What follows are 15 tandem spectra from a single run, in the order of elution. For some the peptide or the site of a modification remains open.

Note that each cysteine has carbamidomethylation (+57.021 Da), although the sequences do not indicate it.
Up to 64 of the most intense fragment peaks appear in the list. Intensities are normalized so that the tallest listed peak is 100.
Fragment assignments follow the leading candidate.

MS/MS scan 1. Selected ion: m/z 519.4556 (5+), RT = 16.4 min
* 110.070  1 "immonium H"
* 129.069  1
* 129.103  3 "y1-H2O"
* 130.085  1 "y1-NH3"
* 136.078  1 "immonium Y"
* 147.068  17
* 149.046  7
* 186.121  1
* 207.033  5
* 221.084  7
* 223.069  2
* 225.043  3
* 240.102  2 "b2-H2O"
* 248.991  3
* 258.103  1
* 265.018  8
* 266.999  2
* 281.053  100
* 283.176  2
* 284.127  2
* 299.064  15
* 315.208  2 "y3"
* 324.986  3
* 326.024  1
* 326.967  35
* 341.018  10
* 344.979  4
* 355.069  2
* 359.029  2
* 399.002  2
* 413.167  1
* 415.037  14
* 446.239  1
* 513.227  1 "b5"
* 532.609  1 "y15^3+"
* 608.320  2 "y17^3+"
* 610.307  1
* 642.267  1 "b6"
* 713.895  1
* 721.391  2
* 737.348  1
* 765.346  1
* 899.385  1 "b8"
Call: EQTPGEEQVPGKYPEASKDHAPAK (confidence 0.90)

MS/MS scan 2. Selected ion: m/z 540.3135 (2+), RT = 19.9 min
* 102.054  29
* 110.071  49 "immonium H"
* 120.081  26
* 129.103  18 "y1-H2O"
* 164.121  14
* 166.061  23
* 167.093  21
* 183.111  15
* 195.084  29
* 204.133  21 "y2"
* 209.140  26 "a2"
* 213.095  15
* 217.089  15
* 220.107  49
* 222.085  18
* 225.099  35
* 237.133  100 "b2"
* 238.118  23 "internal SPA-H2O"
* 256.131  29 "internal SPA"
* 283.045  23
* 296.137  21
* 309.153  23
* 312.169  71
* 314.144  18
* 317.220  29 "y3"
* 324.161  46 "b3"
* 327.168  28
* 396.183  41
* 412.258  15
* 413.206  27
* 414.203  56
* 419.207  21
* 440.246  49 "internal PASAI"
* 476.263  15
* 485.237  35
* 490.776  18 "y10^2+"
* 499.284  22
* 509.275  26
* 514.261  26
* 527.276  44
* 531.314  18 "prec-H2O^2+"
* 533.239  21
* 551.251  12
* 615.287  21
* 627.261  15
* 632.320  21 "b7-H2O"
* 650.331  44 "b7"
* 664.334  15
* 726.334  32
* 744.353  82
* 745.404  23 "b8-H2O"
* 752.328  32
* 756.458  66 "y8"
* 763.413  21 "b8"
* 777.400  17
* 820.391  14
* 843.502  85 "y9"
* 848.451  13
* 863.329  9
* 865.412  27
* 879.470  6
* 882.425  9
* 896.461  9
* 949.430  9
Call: VHSPASAIIGK (confidence 0.99)

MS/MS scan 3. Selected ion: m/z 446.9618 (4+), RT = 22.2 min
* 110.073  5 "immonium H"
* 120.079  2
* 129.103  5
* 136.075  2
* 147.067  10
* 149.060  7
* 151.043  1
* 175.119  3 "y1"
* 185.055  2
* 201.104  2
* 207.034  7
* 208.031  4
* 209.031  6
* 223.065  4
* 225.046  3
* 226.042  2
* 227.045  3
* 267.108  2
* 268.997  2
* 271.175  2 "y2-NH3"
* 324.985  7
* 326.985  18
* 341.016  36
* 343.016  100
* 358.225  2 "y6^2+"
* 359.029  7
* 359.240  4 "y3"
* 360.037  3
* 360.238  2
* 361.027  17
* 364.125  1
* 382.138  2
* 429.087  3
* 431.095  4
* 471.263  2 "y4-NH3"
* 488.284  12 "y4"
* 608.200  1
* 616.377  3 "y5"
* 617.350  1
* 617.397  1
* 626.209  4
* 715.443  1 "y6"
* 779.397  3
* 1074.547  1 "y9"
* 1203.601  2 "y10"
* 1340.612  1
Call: DDTIHEDEDVKEAIR (confidence 0.90)

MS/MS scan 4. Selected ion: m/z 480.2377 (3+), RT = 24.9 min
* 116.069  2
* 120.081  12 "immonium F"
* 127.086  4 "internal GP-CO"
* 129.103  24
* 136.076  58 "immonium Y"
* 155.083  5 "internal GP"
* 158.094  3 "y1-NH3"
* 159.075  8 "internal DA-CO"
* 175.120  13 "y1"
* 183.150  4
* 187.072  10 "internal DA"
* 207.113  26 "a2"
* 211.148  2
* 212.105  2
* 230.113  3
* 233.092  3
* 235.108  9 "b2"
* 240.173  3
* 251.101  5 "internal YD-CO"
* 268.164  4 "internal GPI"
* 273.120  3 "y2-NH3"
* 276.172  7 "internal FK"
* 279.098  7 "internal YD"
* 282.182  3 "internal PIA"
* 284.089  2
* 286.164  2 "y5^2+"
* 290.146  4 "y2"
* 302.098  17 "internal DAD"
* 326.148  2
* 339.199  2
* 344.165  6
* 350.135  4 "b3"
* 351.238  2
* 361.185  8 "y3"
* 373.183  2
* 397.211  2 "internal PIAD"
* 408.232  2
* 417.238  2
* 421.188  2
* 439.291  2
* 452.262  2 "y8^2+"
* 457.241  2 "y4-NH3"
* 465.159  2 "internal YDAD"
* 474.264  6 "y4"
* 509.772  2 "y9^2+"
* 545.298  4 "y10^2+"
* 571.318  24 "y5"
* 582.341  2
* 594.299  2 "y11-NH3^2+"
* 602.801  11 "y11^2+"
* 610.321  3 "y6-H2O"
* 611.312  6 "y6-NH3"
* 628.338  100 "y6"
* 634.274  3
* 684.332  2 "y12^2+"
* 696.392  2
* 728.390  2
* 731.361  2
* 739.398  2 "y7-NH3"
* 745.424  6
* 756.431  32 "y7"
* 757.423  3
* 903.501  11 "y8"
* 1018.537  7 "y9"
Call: AYDADFKGPIADR (confidence 0.99)

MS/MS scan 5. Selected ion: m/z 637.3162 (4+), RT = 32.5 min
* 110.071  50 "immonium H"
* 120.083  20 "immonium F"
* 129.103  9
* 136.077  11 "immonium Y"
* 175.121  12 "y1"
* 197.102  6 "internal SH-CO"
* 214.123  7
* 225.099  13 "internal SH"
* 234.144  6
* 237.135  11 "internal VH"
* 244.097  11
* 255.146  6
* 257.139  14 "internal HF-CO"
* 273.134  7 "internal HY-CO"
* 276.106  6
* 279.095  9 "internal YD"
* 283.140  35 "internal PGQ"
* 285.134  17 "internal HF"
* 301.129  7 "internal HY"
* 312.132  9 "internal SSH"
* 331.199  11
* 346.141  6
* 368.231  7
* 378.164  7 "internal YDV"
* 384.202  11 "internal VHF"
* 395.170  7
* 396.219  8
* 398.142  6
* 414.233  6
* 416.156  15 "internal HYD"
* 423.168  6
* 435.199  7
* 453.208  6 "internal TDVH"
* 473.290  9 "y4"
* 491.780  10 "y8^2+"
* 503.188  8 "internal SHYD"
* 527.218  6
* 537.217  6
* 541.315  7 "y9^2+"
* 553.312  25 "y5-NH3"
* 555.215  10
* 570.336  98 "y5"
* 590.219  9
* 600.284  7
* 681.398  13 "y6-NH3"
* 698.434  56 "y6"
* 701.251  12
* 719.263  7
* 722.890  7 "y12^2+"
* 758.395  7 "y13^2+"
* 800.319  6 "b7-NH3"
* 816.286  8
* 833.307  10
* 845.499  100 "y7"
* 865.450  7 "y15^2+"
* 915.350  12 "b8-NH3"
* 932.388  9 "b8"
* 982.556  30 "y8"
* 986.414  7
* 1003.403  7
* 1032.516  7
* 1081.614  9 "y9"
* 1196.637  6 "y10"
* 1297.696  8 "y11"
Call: VNESSHYDVAFTDVHFKPGQIR (confidence 0.99)

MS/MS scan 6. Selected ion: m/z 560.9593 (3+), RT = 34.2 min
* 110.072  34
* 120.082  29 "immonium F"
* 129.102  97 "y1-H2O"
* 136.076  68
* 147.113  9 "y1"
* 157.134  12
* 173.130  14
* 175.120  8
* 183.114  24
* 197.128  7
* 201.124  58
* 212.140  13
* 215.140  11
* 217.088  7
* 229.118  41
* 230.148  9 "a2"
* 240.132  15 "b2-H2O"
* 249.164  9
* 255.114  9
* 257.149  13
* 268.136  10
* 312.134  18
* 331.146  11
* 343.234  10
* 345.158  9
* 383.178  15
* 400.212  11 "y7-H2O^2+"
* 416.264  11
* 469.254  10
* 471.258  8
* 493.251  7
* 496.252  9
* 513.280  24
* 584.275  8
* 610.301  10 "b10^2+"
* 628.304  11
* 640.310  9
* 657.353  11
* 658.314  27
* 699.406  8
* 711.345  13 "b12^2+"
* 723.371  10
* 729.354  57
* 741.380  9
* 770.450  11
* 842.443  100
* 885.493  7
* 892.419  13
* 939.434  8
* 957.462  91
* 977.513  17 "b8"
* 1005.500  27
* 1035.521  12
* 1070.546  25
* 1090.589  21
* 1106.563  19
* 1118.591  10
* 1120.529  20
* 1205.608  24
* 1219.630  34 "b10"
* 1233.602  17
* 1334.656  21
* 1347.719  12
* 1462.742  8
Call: KEFLMNTLNQSDIK (confidence 0.50); else another sequence or form (confidence 0.50)

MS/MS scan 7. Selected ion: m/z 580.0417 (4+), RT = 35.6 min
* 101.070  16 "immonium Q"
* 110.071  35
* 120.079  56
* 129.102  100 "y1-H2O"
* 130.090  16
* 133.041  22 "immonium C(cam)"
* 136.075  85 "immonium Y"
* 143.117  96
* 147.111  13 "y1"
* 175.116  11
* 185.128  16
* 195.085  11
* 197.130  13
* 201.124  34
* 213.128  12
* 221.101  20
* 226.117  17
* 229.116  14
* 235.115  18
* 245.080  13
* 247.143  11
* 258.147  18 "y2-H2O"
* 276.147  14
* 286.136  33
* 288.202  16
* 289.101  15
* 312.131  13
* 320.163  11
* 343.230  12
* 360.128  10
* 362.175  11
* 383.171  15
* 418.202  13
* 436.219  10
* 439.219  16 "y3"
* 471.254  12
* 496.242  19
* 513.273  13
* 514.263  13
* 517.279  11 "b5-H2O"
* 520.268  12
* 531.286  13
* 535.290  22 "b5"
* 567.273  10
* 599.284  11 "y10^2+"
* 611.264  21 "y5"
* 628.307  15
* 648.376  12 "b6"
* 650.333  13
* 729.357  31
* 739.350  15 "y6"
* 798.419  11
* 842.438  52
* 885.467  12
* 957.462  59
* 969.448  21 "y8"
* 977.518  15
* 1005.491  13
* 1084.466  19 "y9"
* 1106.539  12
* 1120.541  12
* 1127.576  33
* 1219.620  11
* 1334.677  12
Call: KYGVSLCQAILDETKGDYEK (confidence 0.90)

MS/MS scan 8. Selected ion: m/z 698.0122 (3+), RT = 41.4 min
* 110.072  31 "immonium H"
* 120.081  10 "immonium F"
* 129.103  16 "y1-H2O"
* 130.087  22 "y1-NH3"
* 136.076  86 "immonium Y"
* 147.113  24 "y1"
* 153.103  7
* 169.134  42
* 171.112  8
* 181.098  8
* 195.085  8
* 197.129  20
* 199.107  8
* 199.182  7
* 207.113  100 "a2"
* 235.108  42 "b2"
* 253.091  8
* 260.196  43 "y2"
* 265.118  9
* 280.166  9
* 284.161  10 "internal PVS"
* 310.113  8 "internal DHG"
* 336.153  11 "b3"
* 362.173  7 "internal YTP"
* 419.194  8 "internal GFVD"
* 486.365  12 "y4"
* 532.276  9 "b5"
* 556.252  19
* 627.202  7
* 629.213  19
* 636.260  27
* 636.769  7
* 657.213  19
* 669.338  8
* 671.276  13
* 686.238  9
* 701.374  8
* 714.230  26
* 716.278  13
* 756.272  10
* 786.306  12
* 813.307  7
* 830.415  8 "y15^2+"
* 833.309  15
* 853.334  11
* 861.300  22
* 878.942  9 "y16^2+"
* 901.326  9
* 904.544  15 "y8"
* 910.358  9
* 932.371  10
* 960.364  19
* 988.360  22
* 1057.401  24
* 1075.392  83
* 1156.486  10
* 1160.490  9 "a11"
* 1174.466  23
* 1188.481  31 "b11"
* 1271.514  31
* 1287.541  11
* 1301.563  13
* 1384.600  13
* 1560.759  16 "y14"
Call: AYTPVSSDDDHGFVDLIIK (confidence 0.90)

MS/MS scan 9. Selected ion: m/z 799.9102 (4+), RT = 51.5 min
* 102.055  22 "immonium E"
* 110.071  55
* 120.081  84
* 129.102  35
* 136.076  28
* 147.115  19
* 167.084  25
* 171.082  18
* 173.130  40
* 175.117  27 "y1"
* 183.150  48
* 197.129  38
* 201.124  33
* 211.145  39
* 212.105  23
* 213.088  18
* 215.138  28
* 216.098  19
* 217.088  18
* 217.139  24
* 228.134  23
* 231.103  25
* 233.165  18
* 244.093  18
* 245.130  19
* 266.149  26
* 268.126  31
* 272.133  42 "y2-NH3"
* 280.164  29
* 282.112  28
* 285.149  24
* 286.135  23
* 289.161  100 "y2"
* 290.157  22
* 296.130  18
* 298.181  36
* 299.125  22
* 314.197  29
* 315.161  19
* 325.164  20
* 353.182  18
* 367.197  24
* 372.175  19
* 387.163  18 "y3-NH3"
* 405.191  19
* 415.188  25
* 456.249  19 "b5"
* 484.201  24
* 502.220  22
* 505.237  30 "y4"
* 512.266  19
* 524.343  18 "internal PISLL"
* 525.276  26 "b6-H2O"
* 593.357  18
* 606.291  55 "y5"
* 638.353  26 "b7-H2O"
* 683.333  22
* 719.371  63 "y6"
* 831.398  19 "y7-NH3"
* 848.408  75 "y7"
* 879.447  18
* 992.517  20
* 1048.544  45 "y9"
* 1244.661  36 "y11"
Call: SGTPISLLVGDNSPLPSTESPVSIEITTDNR (confidence 0.90)

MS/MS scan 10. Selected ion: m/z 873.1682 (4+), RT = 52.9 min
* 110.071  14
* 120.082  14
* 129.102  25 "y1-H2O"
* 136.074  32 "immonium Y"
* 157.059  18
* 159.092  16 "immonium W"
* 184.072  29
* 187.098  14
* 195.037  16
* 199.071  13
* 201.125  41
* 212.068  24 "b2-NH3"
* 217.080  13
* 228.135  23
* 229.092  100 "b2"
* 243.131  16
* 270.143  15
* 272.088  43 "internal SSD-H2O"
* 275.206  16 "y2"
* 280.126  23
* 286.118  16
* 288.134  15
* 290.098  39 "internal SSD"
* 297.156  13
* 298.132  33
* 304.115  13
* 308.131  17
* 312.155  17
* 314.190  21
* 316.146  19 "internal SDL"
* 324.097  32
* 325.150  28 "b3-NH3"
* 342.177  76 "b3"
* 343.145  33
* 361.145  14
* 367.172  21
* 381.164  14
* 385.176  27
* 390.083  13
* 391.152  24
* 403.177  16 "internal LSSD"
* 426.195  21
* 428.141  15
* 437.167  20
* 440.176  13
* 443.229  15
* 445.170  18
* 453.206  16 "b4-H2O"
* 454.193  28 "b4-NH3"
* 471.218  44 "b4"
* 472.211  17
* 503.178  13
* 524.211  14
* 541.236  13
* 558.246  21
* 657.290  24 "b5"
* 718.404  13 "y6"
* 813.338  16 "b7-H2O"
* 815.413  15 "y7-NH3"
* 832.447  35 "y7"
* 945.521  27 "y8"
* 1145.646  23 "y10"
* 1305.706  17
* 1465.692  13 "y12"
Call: NNLEWSSTDLLSSDLSVYCCSLLNNTDLKK (confidence 0.90)

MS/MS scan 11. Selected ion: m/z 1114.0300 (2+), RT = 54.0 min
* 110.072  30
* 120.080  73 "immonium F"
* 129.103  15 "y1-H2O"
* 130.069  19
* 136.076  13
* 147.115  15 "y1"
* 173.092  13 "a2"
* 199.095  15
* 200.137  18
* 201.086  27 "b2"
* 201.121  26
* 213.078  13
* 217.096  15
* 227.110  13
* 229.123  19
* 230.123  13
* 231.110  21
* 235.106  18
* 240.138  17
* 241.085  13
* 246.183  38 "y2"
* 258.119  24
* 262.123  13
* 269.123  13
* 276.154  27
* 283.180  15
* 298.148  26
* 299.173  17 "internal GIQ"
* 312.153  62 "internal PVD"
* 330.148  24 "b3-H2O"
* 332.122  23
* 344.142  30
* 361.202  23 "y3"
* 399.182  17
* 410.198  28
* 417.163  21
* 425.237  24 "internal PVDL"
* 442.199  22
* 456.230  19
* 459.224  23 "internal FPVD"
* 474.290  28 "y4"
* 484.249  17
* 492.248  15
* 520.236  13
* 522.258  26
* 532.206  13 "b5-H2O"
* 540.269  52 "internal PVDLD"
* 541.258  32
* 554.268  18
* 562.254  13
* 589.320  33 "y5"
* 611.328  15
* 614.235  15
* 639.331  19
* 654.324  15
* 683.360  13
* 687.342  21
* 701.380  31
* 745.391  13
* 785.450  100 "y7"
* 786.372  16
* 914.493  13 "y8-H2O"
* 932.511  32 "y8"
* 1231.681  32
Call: EAFSDADNFGIQFPVDLDVK (confidence 0.90)

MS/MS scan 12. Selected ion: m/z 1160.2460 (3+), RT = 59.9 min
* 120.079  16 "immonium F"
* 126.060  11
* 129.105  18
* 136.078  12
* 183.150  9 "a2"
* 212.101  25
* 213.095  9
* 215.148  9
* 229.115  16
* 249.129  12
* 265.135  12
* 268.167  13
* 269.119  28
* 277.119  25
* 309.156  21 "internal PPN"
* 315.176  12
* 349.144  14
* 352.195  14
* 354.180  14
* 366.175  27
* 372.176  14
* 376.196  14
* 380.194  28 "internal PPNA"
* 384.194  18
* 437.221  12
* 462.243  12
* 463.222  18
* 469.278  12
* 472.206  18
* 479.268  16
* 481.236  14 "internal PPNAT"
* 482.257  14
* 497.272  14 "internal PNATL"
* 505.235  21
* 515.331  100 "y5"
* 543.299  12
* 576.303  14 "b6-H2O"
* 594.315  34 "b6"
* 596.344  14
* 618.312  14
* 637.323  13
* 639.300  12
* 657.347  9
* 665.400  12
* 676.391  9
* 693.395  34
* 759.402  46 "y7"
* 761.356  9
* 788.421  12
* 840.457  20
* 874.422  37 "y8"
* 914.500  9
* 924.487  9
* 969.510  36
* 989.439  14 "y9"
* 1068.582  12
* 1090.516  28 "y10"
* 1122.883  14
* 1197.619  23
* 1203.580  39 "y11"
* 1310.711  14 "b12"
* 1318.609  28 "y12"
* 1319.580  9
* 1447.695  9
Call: IPPNATLVFEVELFEFKGEDLTDDEDGGIIR (confidence 0.90)

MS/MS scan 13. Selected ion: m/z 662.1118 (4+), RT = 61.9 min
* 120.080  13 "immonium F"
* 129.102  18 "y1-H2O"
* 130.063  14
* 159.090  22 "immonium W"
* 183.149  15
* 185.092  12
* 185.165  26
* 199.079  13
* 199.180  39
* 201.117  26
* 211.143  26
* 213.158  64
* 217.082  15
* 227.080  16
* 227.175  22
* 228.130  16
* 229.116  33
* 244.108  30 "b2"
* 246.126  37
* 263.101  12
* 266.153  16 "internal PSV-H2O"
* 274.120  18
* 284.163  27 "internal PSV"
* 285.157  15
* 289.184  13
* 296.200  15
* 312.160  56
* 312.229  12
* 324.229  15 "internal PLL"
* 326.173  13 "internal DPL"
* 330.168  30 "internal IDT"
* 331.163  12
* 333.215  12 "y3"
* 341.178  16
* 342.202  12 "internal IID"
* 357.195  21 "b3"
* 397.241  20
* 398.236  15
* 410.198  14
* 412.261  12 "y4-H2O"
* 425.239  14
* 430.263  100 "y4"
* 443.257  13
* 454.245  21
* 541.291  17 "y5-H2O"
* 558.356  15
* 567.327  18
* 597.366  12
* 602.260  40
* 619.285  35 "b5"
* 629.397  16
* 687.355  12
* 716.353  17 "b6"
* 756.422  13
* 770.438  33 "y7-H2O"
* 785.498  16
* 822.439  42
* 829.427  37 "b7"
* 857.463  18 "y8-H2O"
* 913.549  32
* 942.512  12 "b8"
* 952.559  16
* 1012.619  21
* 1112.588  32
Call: WGIFDPLLIIDTICLSTKEPSVK (confidence 0.90)

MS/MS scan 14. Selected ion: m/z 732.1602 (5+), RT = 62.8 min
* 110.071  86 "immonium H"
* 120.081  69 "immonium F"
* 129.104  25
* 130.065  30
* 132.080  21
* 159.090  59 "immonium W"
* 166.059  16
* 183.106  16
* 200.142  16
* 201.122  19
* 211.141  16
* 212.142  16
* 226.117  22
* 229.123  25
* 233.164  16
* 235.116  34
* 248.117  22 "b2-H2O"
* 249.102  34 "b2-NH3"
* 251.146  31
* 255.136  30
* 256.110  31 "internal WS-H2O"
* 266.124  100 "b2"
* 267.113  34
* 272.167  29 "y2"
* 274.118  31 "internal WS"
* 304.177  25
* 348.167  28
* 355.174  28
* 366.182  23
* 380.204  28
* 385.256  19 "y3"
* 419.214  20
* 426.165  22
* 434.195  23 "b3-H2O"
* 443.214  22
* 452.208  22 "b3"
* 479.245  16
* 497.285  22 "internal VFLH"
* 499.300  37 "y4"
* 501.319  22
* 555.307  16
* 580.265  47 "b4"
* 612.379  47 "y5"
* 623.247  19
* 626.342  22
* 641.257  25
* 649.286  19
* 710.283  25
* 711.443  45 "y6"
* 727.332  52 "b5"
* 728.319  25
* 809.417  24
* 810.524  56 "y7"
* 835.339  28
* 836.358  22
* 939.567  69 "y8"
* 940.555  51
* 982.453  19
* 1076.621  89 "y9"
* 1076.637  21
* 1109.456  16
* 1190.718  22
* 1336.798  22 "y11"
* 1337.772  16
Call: HQWQFPPHSTEADCNLWSVFLHEVVLNIPR (confidence 0.90)

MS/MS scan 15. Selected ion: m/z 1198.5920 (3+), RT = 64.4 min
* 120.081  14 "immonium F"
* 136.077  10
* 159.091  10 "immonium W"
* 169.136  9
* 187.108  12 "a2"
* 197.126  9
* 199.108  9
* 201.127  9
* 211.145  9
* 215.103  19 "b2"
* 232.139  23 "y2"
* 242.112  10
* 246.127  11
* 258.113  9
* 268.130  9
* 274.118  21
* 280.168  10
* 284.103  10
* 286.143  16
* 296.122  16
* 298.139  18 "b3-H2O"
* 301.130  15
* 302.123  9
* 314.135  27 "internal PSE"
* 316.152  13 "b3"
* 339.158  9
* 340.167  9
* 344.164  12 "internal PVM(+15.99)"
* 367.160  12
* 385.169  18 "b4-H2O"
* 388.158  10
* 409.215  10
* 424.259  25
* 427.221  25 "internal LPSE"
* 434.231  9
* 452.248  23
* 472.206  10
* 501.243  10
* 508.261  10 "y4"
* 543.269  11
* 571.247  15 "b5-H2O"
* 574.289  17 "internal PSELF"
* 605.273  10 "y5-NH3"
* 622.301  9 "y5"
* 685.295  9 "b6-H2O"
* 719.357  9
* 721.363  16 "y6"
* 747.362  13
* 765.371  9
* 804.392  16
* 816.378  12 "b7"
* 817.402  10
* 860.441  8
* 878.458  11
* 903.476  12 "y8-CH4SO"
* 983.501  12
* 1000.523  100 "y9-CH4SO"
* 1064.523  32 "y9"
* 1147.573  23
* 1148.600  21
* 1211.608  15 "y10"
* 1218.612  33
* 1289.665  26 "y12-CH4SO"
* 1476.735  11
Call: DVTSWNIPSGPLPSELFLTGEAAFPVM(+15.99)VNFEGR (confidence 0.90)

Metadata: This one is from Oryctolagus cuniculus cuniculus. Pooled sperm membrane protein extracts resolved by 1D SDS-PAGE, 5 gel slices in-gel trypsin digested; nanoLC C18 30-min gradient on TripleTOF 5600, data-dependent acquisition for SWATH spectral library. Experimental condition: strain: paternal line R; material: spermatozoa. The sample was digested using trypsin. Data acquired on TripleTOF 5600.